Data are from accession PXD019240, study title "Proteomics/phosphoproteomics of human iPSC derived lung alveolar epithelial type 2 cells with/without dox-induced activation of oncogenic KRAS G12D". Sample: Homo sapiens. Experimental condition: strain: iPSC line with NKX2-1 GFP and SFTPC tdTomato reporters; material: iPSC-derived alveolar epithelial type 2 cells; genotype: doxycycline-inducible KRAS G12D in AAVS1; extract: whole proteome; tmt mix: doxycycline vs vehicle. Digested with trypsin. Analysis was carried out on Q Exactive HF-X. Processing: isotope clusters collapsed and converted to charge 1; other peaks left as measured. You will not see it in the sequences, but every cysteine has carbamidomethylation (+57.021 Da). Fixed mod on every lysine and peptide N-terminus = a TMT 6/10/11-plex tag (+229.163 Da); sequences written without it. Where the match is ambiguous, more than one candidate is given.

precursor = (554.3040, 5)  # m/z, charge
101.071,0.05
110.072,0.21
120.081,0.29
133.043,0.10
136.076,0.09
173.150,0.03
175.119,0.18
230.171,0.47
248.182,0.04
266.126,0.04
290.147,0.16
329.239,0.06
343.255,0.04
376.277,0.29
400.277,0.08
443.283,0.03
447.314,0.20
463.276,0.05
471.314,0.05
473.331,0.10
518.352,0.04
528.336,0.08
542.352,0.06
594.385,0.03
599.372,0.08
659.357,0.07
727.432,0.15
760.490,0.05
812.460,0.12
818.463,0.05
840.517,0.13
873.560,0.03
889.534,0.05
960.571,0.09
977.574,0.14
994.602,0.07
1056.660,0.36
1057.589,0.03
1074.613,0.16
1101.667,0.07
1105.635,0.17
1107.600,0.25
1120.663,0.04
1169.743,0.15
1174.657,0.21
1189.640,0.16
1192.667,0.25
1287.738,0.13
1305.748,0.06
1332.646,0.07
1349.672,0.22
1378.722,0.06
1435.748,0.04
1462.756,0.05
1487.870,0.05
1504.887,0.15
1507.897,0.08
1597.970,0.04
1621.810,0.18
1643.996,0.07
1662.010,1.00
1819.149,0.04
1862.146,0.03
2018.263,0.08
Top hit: VAAGAQIHQSLLCDNAEVKER
Conf.: 99%
Could also be: none in contention
PTMs: only the fixed ones | Molecular formula: C112[13C]8H201N33[15N]2O37S | Error: -0.6 ppm | Backbone bonds with an ion: 18 of 20 | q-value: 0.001 | Protein: Translation initiation factor eIF2B subunit epsilon (EIF2B5, Q13144) | Location: 402-422 | Taxon: Homo sapiens | Precursor neutral mass: 2766.484 Da | Order not shown by the fragments: V18-E20
Annotated peaks: y1 +R 175.12, y4 +VKE 760.49, y5 +E 889.53, y6 +A 960.57, y7 +N 1074.61, y8 +D 1189.64, y9 +C 1349.67, y10 +L 1462.76, b1 +V 329.24, b2 +A 400.28, b3 +A 471.31, b4 +G 528.34, b5 +A 599.37, b6 +Q 727.43, b7 +I 840.52, b8 +H 977.57, b9 +Q 1105.64, b10 +S 1192.67, b11 +L 1305.75, y7-NH3 1057.59, y9-NH3 1332.65, b10-H2O 1174.66, b11-H2O 1287.74, immonium Q 101.07, immonium H 110.07, immonium C(cam) 133.04, intact tag 230.17